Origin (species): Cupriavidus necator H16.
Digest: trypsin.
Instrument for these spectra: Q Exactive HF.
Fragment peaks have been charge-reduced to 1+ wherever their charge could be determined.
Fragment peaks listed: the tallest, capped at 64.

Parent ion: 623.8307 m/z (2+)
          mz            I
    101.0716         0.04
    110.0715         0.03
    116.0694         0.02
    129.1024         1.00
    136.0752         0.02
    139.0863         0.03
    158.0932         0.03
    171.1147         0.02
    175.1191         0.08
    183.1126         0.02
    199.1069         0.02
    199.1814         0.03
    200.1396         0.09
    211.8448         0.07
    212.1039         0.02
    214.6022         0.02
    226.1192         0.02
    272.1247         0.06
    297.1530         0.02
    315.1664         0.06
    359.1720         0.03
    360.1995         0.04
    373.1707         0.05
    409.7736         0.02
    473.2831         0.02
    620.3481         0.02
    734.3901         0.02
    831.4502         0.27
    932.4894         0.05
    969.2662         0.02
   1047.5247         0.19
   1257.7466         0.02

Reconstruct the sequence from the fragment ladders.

The 2+ precursor at m/z 623.8307 corresponds to a neutral mass of 1245.647 Da.

y-ion series, C-terminus onward, starting at 19.018 (water plus a proton):
y1 175.1191: +156.1013 = R
y3 360.1995: +185.0804 = perhaps A + N, or G + Q (order unknown)
y4 473.2831: +113.0836 = L/I
y5 620.3481: +147.0650 = F
y6 734.3901: +114.0420 = N
y7 831.4502: +97.0601 = P
y8 932.4894: +101.0392 = T
y9 1047.5247: +115.0353 = D
End of the y ladder to MH+: 199.13 = perhaps A + K (order unknown)

b series read N-terminus first; origin at a proton (1.007):
b2 200.1396: +199.1323 = perhaps A + K (order unknown)
b3 315.1664: +115.0268 = D

From these steps alone: [gap 199.1323]DTPNFL[gap 185.0804]R. L stands for leucine or isoleucine, which have the same mass.

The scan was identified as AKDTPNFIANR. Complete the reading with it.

The gap of 199.1323 is AK, calculated 199.132.
The gap of 185.0804 is AN, calculated 185.080.
The whole peptide comes to 1245.647 Da, against 1245.647 measured.

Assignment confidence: 99%
Ion assignments: [(175.1191, "y1"), (360.1995, "y3"), (473.2831, "y4"), (620.3481, "y5"), (734.3901, "y6"), (831.4502, "y7"), (932.4894, "y8"), (1047.5247, "y9"), (200.1396, "b2"), (315.1664, "b3"), (158.0932, "y1-NH3"), (183.1126, "b2-NH3"), (297.1530, "b3-H2O"), (359.1720, "internal-PNF")]